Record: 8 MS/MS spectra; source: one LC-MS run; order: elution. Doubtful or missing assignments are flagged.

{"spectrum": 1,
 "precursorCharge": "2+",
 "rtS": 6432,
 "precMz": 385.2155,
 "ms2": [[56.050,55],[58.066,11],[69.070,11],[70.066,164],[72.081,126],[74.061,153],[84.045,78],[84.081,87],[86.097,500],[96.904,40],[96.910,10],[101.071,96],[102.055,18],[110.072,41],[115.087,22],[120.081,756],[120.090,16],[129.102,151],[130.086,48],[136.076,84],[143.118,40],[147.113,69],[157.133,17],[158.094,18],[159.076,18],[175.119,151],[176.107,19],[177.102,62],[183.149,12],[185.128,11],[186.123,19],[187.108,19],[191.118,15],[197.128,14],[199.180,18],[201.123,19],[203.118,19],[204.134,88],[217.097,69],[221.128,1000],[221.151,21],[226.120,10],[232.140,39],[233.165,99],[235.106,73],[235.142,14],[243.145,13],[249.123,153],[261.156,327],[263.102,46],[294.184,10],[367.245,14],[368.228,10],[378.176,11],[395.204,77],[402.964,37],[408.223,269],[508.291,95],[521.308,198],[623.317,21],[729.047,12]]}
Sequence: TFIFGGK
How sure: 0.99
Other possibilities: none close
Formula: C38H56N8O9
Backbone bonds with an ion: 5 of 6
Order not shown by the fragments: T1-F2
Peak labels:
74.061: a1
84.081: K-NH3 immonium
86.097: L/I immonium
120.081: F immonium
129.102: y1-H2O
130.086: y1-NH3
147.113: y1
186.123: y2-H2O
187.108: y2-NH3
204.134: y2
221.128: a2
243.145: y3-H2O
249.123: b2
261.156: y3
408.223: y4
521.308: y5
623.317: b6

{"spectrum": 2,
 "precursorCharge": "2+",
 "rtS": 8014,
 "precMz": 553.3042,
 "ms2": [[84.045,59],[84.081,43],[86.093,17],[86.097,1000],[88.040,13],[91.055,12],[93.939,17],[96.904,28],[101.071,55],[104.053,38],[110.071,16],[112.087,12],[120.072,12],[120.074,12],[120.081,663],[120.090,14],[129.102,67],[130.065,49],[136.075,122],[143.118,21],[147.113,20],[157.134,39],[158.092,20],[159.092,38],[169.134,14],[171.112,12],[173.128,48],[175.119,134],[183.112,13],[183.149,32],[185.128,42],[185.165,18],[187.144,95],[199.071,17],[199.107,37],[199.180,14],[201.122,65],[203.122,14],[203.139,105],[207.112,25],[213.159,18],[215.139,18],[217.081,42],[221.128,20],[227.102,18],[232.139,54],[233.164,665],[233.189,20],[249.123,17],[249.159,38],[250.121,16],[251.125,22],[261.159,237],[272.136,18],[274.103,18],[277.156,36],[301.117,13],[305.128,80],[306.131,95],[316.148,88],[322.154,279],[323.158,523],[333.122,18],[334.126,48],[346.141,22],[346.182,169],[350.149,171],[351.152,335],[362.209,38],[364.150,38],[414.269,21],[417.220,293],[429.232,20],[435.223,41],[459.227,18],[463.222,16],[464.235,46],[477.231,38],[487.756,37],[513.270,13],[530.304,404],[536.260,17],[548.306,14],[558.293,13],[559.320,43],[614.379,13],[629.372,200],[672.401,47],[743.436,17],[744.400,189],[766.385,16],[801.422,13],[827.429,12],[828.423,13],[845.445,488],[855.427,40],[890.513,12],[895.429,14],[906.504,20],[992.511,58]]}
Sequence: LFTDVLAGNR
How sure: 0.50
Other possibilities: LFTDVIAGNR (prob. 0.50)
Peak labels for the first candidate:
86.097: L/I immonium
88.040: D immonium
112.087: R-NH3 immonium
120.081: F immonium
157.134: LA-CO internal
158.092: y1-NH3
175.119: y1
185.128: LA internal
185.165: VL-CO internal
199.071: TD-H2O internal
213.159: VL internal
217.081: TD internal
221.128: FT-CO internal
233.164: a2
249.123: FT internal
261.159: b2
272.136: y2-NH3
316.148: TDV internal
346.141: FTD-H2O internal
346.182: y3
362.209: b3
364.150: FTD internal
417.220: y4
429.232: TDVL internal
459.227: b4-H2O
477.231: b4
487.756: y9-H2O++
530.304: y5
558.293: b5-H2O
629.372: y6
744.400: y7
827.429: y8-H2O
828.423: y8-NH3
845.445: y8
992.511: y9

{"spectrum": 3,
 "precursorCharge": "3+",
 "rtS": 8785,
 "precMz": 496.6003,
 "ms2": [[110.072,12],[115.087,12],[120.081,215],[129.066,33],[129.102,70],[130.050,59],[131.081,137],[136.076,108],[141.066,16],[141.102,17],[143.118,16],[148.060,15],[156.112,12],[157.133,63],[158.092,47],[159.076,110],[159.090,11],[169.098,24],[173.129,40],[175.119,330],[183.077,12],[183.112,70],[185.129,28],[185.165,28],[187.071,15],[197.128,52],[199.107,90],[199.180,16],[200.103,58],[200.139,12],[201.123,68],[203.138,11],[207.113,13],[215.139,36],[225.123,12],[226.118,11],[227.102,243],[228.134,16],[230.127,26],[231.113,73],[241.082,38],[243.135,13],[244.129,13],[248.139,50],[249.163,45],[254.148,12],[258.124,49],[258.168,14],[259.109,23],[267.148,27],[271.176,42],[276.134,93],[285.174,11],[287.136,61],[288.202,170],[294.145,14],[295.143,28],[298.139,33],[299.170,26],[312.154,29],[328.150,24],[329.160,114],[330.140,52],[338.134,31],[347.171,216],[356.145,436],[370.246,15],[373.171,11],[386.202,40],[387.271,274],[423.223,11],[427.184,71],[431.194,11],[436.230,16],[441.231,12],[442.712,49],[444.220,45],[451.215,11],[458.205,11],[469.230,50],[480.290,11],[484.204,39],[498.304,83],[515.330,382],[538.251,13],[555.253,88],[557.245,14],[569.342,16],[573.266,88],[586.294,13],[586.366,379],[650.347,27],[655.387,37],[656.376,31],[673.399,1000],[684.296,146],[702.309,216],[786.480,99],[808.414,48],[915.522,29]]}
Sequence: QFAPEEISAQVLR
How sure: 0.99
Other possibilities: none close
Formula: C66H106N18O21
Backbone bonds with an ion: 11 of 12
Order not shown by the fragments: Q1-F2
Peak labels:
120.081: F immonium
131.081: SA-CO internal
141.066: SA-H2O internal
141.102: AP-CO internal
158.092: y1-NH3
159.076: SA internal
169.098: AP internal
173.129: IS-CO internal
175.119: y1
183.112: IS-H2O internal
199.107: PE-CO internal
200.103: AQ internal
200.139: QV-CO internal
201.123: IS internal
215.139: EI-CO internal
225.123: EI-H2O internal
227.102: PE internal
228.134: QV internal
243.135: EI internal
248.139: a2
258.124: b2-H2O
258.168: y4++
259.109: b2-NH3
271.176: y2-NH3
276.134: b2
285.174: y5-NH3++
287.136: SAQ internal
288.202: y2
298.139: APE internal
299.170: AQV internal
329.160: b3-H2O
330.140: b3-NH3
338.134: PEE-H2O internal
347.171: b3
356.145: PEE internal
370.246: y3-NH3
386.202: SAQV internal
387.271: y3
427.184: APEE internal
444.220: b4
469.230: PEEI internal
498.304: y4-NH3
515.330: y4
555.253: b5-H2O
569.342: y5-NH3
573.266: b5
586.366: y5
655.387: y6-H2O
656.376: y6-NH3
673.399: y6
684.296: b6-H2O
702.309: b6
786.480: y7
915.522: y8

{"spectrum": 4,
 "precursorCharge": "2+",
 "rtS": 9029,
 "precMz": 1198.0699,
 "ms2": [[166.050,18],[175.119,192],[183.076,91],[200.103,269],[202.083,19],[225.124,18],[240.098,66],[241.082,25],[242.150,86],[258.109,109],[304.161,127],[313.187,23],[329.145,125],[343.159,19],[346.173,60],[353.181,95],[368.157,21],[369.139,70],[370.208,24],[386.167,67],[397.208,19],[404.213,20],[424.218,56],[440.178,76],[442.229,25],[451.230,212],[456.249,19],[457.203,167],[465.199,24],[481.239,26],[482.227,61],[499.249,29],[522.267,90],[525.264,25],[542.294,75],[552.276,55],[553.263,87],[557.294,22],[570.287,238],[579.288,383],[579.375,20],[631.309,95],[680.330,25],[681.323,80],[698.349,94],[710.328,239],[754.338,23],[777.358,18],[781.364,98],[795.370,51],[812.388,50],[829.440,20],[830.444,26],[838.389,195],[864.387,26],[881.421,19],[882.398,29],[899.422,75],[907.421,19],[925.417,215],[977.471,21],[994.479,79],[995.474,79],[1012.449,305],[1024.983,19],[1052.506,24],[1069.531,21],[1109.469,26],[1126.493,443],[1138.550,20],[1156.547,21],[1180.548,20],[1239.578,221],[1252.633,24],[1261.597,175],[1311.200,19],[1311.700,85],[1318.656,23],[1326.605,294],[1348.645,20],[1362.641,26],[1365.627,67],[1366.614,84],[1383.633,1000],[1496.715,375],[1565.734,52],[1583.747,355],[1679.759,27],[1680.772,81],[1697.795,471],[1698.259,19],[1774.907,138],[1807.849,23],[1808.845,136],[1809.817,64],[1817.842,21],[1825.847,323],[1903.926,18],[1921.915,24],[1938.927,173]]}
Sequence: AQEQLQNSLGSLNSSGAMGAFER
How sure: 0.99
Other possibilities: none close
Formula: C98H159N31O37S
Backbone bonds with an ion: 21 of 22
Order not shown by the fragments: A1-Q2
Peak labels:
175.119: y1
183.076: b2-NH3
200.103: b2
202.083: NS internal
240.098: QE-H2O internal
242.150: QL internal
258.109: QE internal
304.161: y2
329.145: b3
368.157: QEQ-H2O internal
370.208: QLQ internal
386.167: QEQ internal
440.178: b4-NH3
451.230: y3
457.203: b4
499.249: QEQL internal
522.267: y4
542.294: a5
552.276: b5-H2O
553.263: b5-NH3
570.287: b5
579.288: y5
680.330: b6-H2O
681.323: b6-NH3
698.349: b6
710.328: y6
781.364: y7
812.388: b7
838.389: y8
882.398: b8-NH3
899.422: b8
925.417: y9
995.474: b9-NH3
1012.449: y10
1052.506: b10-NH3
1069.531: b10
1109.469: y11-NH3
1126.493: y11
1138.550: b11-H2O
1239.578: y12
1326.605: y13
1365.627: y14-H2O
1366.614: y14-NH3
1383.633: y14
1496.715: y15
1565.734: y16-H2O
1583.747: y16
1680.772: y17-NH3
1697.795: y17
1807.849: y18-H2O
1825.847: y18
1921.915: y19-NH3
1938.927: y19

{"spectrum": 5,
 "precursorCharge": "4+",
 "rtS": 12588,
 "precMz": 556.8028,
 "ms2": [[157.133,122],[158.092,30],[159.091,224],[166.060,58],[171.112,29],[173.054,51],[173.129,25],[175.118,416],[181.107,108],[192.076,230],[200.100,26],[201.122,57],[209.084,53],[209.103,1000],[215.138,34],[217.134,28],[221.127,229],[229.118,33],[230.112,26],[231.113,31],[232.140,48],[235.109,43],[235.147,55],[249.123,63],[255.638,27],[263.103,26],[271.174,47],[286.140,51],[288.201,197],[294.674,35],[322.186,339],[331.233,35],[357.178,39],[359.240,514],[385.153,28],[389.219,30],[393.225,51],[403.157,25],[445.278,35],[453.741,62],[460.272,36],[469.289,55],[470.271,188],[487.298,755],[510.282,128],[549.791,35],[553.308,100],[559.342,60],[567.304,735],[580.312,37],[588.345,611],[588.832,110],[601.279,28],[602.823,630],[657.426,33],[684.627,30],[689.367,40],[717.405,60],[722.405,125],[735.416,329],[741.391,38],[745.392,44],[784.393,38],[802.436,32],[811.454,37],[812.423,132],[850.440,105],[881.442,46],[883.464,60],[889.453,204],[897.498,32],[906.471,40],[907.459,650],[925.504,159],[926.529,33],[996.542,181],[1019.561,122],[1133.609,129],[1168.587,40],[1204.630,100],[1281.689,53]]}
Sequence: AHLAIRDELNAIGDFTQAIR
How sure: 0.99
Other possibilities: none close
Formula: C97H158N30O30
Backbone bonds with an ion: 16 of 19
Order not shown by the fragments: A1-H2, I5-D7
Peak labels:
158.092: y1-NH3
171.112: IG internal
173.054: GD internal
175.118: y1
181.107: a2
200.100: QA internal
209.103: b2
221.127: FT-CO internal
230.112: TQ internal
231.113: FT-H2O internal
235.109: DF-CO internal
249.123: FT internal
263.103: DF internal
271.174: y2-NH3
286.140: IGD internal
288.201: y2
294.674: y5++
322.186: b3
357.178: ELN internal
359.240: y3
389.219: b7++
393.225: b4
453.741: b8++
469.289: y4-H2O
470.271: y4-NH3
487.298: y4
510.282: b9++
567.304: b10++
588.345: y5
602.823: b11++
717.405: y6-H2O
735.416: y6
745.392: b14++
850.440: y7
889.453: b8-NH3
906.471: b8
907.459: y8
1019.561: b9
1133.609: b10
1204.630: b11

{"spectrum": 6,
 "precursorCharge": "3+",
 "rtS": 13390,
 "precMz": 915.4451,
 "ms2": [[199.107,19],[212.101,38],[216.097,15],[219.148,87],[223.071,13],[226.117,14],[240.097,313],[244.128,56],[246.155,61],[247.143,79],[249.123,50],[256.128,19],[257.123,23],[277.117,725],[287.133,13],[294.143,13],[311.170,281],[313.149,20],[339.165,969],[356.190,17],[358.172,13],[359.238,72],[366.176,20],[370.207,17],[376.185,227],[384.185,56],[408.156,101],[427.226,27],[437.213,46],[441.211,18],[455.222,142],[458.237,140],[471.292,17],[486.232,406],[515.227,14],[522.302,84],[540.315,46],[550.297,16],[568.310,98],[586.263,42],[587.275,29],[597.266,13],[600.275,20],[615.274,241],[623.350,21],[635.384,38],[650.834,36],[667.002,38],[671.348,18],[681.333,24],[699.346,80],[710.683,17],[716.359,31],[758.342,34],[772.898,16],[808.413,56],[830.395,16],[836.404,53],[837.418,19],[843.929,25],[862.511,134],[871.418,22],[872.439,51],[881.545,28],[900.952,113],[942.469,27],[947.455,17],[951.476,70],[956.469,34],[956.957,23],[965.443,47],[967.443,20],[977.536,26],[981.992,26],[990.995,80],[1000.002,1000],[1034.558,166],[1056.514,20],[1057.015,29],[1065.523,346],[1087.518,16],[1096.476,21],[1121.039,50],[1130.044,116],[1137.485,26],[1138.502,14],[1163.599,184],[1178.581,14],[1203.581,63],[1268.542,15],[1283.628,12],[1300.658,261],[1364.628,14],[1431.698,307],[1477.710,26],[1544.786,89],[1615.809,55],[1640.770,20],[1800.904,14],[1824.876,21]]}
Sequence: (pyro)-QQVFEMPTGGAAIMHEGDNLLYLAR
How sure: 0.99
Other possibilities: none close
Formula: C121H186N32O37S2
Backbone bonds with an ion: 21 of 24
Order not shown by the fragments: Q1-Q2, N19-L20, A24-R25
Peak labels:
199.107: PT internal
212.101: a2
216.097: TGG internal
219.148: VF-CO internal
223.071: b2-NH3
240.097: b2
246.155: y2
247.143: VF internal
249.123: FE-CO internal
256.128: PTG internal
257.123: GGAA internal
277.117: FE internal
287.133: TGGA internal
311.170: a3
313.149: PTGG internal
339.165: b3
358.172: VFE-H2O internal
359.238: y3
376.185: VFE internal
384.185: PTGGA internal
408.156: FEM internal
455.222: PTGGAA internal
458.237: a4
486.232: b4
522.302: y4
597.266: b5-H2O
615.274: b5
635.384: y5
650.834: y11++
716.359: y12++
772.898: y13++
808.413: y14++
843.929: y15++
862.511: y7
872.439: y16++
900.952: y17++
942.469: y18-H2O++
951.476: y18++
977.536: y8
990.995: y19-H2O++
1000.002: y19++
1034.558: y9
1056.514: y20-H2O++
1057.015: y20-NH3++
1065.523: y20++
1121.039: y21-H2O++
1130.044: y21++
1163.599: y10
1203.581: y22++
1283.628: y11-NH3
1300.658: y11
1431.698: y12
1544.786: y13
1615.809: y14
1800.904: y17

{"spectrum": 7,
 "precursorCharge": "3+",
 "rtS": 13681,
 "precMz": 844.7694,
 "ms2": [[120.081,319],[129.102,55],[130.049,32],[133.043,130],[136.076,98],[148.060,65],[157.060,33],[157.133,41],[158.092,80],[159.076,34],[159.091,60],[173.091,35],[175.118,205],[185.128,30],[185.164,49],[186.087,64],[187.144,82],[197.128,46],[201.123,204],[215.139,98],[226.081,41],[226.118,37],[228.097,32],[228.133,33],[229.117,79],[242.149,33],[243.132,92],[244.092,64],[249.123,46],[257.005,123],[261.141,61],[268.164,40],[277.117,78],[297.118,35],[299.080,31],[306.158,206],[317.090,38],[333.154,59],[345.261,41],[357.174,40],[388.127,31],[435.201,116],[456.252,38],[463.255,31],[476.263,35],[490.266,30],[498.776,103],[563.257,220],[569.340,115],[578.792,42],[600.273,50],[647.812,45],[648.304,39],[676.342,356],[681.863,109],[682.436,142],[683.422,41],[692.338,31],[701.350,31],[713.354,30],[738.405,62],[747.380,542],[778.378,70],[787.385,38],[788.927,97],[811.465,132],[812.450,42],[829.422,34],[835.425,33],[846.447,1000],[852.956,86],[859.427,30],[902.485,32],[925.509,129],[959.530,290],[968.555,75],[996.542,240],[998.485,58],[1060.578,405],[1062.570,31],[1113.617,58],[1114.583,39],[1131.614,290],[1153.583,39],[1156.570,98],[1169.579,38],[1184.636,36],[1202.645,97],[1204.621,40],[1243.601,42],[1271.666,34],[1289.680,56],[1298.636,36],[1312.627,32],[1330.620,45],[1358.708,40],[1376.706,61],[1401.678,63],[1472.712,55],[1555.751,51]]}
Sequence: GLREIIENAC(cam)SSAATIVAIQEMR
How sure: 0.99
Other possibilities: none close
Formula: C105H182N32O36S2
Backbone bonds with an ion: 18 of 22
Order not shown by the fragments: G1-E4, I6-E7
Peak labels:
133.043: C(cam) immonium
157.133: AI-CO internal
158.092: y1-NH3
159.076: SA internal
173.091: AT internal
175.118: y1
185.128: AI internal
186.087: NA internal
187.144: TI-CO internal
197.128: TI-H2O internal
215.139: TI internal
226.081: EN-H2O internal
242.149: IQ internal
243.132: EI internal
244.092: EN internal
306.158: y2
357.174: IEN internal
435.201: y3
456.252: b4
463.255: b8++
490.266: b9-NH3++
498.776: b9++
563.257: y4
569.340: b5
578.792: b10++
676.342: y5
692.338: b13-H2O++
701.350: b13++
747.380: y6
778.378: b15-H2O++
787.385: b15++
811.465: b7
829.422: y7-NH3
846.447: y7
925.509: b8
959.530: y8
968.555: a9
996.542: b9
1060.578: y9
1113.617: y10-H2O
1114.583: y10-NH3
1131.614: y10
1156.570: b10
1184.636: y11-H2O
1202.645: y11
1243.601: b11
1271.666: y12-H2O
1289.680: y12
1312.627: b12-H2O
1330.620: b12
1358.708: y13-H2O
1376.706: y13
1401.678: b13
1472.712: b14
1555.751: b15-H2O

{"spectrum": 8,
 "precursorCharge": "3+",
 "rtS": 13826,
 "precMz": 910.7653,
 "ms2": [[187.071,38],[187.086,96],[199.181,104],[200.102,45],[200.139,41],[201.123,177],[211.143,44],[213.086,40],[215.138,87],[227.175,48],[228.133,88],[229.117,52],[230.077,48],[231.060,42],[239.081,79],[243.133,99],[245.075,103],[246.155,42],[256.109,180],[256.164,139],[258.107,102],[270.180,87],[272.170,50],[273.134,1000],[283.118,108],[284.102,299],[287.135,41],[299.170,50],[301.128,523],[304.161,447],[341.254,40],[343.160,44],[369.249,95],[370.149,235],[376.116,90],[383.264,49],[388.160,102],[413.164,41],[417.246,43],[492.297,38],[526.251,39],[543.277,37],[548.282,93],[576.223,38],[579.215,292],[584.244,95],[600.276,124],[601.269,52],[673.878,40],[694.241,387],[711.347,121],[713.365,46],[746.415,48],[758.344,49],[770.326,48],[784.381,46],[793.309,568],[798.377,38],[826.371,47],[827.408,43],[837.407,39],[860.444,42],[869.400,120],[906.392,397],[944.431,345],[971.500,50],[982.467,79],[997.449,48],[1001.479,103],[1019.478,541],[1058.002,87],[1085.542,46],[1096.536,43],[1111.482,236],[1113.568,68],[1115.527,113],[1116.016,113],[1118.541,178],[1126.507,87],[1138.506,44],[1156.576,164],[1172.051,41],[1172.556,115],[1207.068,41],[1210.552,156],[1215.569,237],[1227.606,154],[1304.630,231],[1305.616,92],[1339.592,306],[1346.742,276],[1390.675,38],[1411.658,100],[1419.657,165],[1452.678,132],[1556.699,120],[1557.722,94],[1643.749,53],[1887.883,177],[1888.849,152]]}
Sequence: NWSLDNLPFSHDWVLIVDC(cam)DER
How sure: 0.90
Other possibilities: none close
Formula: C122H176N32O38S
Backbone bonds with an ion: 16 of 21
Order not shown by the fragments: N1-W2, N6-L7, P8-F9, C19-D20, E21-R22
Peak labels:
199.181: LI-CO internal
200.139: NL-CO internal
201.123: SL internal
211.143: LP internal
227.175: LI internal
228.133: NL internal
229.117: LD internal
230.077: DN internal
245.075: DE internal
273.134: a2
283.118: b2-H2O
284.102: b2-NH3
287.135: y2-NH3
301.128: b2
304.161: y2
343.160: LDN internal
370.149: b3-H2O
388.160: b3
579.215: y4
584.244: PFSHD internal
694.241: y5
770.326: PFSHDW internal
793.309: y6
826.371: b7-NH3
906.392: y7
944.431: y15++
1001.479: y8-H2O
1019.478: y8
1058.002: y17++
1115.527: y18++
1118.541: y9
1172.051: y19++
1207.068: y20-NH3++
1215.569: y20++
1304.630: y10
1419.657: y11
1556.699: y12
1643.749: y13
1887.883: y15

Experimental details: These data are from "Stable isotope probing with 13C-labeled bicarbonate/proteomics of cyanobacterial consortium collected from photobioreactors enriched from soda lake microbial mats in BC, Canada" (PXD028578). Source organism: Phormidium sp. OSCR. Stable isotope probing with 13C-bicarbonate combined with metaproteomics was used to follow carbon transfer from the cyanobacterium Candidatus Phormidium alkaliphilum to heterotrophic members of an alkaliphilic soda-lake consortium. Cultures from a stirred photobioreactor received 2% 13C bicarbonate under a 16:8 h light:dark cycle. Samples were taken initially and at the end of each day and night over two days. The sample: material: cell pellet; treatment: 13C-bicarbonate (2% 13C); setting: stirred photobioreactor, 16:8 h light:dark. Proteolysis: trypsin. The instrument was Q Exactive, and the fragmentation method was HCD.